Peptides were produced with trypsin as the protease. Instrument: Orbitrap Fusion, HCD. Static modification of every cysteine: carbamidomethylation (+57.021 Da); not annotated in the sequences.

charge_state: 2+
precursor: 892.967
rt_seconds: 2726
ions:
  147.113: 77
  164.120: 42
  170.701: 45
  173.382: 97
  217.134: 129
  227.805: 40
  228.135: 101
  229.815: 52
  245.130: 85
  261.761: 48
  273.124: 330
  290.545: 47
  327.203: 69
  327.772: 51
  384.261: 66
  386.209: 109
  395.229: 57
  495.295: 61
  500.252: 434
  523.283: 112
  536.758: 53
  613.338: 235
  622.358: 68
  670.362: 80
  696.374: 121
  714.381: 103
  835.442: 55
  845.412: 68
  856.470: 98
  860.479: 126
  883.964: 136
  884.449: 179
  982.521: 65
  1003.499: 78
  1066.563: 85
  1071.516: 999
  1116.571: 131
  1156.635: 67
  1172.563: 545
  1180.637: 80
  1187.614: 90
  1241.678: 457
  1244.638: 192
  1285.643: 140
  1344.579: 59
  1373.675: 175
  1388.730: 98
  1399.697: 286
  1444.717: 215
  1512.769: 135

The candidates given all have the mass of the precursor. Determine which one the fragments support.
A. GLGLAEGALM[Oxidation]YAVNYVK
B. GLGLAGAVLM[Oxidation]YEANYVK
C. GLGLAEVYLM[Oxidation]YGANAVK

A

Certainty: 99%
Peak labels: 147.113 is y1, 228.135 is b3, 523.283 is y4, 622.358 is y5, 856.470 is y7, 883.964 is prec-H2O²⁺, 884.449 is prec-NH3²⁺, 1003.499 is y8, 1116.571 is y9, 1180.637 is y11-CH4SO, 1187.614 is y10, 1244.638 is y11, 1373.675 is y12, 1444.717 is y13